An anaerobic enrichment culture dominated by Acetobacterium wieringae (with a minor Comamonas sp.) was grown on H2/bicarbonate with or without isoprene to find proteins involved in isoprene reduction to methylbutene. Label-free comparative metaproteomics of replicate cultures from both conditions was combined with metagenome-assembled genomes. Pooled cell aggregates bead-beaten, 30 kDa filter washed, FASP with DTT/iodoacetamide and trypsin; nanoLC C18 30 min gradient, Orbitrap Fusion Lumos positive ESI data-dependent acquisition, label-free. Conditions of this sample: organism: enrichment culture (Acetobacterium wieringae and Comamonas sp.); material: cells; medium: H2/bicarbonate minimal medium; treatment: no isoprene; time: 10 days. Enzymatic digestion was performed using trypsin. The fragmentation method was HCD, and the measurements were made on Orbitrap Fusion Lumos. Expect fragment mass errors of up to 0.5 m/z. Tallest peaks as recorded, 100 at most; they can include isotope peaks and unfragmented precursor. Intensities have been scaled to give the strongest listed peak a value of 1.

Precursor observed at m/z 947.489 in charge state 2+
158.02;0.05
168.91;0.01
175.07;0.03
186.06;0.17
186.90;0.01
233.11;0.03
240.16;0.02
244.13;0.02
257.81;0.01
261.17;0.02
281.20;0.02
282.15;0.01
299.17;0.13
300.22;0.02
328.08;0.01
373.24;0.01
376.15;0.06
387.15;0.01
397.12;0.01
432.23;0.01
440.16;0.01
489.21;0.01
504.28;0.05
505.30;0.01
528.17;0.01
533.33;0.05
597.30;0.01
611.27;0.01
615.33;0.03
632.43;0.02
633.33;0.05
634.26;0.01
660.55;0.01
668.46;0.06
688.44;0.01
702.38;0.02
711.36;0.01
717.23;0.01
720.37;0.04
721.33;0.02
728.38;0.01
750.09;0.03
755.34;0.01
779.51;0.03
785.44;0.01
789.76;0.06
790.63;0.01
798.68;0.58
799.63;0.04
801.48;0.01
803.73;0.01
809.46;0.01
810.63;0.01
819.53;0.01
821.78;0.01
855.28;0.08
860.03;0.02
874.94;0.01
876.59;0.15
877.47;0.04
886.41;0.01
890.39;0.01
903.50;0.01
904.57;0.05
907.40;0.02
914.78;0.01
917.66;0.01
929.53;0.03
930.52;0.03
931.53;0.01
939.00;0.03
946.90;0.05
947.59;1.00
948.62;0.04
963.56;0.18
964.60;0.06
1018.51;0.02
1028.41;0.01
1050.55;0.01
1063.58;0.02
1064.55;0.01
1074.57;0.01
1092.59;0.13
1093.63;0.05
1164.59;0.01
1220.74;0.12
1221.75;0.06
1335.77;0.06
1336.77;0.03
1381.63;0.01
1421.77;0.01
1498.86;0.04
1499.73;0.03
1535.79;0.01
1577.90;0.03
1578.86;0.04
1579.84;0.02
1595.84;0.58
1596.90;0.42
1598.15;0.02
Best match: NAIPYDKESPFVTSGIR
Certainty: secure
Modifications: none
Calculated monoisotopic mass: 1892.9632 Da
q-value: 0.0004
Stretches of unproven order: N1-A2, T13-I16
Identified fragments:
1595.84,y14
798.68,y14^2+
1596.90,y14 iso1
963.56,y9
186.06,b2
876.59,y8
1092.59,y10
299.17,b3
1220.74,y11
855.28,y15^2+
1335.77,y12
964.60,y9 iso1
1221.75,y11 iso1
668.46,y12^2+
1093.63,y10 iso1
533.33,y5
1498.86,y13
877.47,y8 iso1
1336.77,y12 iso1
750.09,y13^2+
615.33,y6-NH3
1577.90,y14-H2O
1499.73,y13 iso1
175.07,y1
779.51,y7
281.20,b3-H2O
1018.51,b9
632.43,y6
1074.57,y10-H2O